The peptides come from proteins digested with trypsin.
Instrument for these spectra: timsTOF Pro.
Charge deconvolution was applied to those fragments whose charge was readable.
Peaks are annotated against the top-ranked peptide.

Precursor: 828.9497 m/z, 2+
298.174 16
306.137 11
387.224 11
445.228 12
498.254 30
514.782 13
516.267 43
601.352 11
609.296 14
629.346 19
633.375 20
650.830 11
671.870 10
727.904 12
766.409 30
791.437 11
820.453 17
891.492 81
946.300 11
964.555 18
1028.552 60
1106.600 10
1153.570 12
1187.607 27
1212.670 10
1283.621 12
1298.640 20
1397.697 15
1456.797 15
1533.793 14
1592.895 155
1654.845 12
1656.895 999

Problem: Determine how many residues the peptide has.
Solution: Its length is 15 residues.

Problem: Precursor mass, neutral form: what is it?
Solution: 1655.885 Da, found by subtracting 1.00728 from the m/z and multiplying the difference by 2.

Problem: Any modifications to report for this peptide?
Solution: Yes, modified as follows: oxidation on M10.

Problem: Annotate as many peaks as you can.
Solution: y8 891.492 | y9 1028.552 | y9++ 514.782 | y11 1212.670 | y13++ 727.904 | b4 445.228 | b5 516.267 | b6 629.346 | b7 766.409 | b12 1298.640 | b13 1397.697 | y9-CH4SO 964.555 | b3-H2O 298.174 | b5-H2O 498.254 | a6 601.352 | p-NH3++ 820.453 | p 1656.895

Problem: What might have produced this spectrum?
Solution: TTIEAIHGLM[Oxidation]SQVIK
Confidence in the match: 99%

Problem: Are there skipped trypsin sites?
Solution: There are none.

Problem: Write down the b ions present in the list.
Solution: b4, b5, b6, b7, b12 and b13.